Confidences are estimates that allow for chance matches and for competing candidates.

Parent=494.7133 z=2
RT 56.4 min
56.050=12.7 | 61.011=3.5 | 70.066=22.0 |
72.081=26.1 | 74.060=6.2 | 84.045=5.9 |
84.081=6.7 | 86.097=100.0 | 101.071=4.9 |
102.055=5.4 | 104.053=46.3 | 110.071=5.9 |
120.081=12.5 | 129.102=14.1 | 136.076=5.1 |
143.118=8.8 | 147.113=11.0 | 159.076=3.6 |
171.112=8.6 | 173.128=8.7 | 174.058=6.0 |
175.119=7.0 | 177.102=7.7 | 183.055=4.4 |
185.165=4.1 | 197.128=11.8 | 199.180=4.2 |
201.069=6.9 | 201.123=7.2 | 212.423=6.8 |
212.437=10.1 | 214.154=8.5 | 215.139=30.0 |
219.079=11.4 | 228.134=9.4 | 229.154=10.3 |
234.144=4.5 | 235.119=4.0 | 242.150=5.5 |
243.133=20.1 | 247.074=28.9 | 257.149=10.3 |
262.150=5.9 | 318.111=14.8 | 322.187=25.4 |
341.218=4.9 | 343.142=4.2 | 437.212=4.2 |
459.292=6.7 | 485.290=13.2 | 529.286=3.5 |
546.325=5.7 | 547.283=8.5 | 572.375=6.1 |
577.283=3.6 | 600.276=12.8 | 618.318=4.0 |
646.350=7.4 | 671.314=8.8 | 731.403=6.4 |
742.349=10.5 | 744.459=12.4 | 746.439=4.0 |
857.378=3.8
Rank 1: MDAAYDFR [0.99]
Molecular formula: C43H61N11O14S; Calculated mass: 987.4120 Da; Protein: Amidohydrolase (CNAG_02151, J9VSS1); Observed mass: 987.412 Da; Residues the ladder does not order: none
Fragment assignments: 104.053 immonium M; 120.081 immonium F; 136.076 immonium Y; 175.119 y1; 219.079 a2; 247.074 b2; 318.111 b3; 322.187 y2; 437.212 y3; 600.276 y4; 671.314 y5; 742.349 y6; 857.378 y7

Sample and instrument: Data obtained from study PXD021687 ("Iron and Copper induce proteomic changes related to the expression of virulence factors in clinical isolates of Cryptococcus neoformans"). The specimen is from Cryptococcus neoformans VNI. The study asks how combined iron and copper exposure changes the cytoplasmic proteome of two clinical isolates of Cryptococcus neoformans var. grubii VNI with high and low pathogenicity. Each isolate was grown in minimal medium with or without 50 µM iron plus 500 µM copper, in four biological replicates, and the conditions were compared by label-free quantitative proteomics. Experimental condition: strain: clinical isolate 2807 (VNI); material: cytoplasmic protein extract of yeast cells; medium: minimal medium. Proteins were cut into peptides with trypsin. Measured on Q Exactive HF.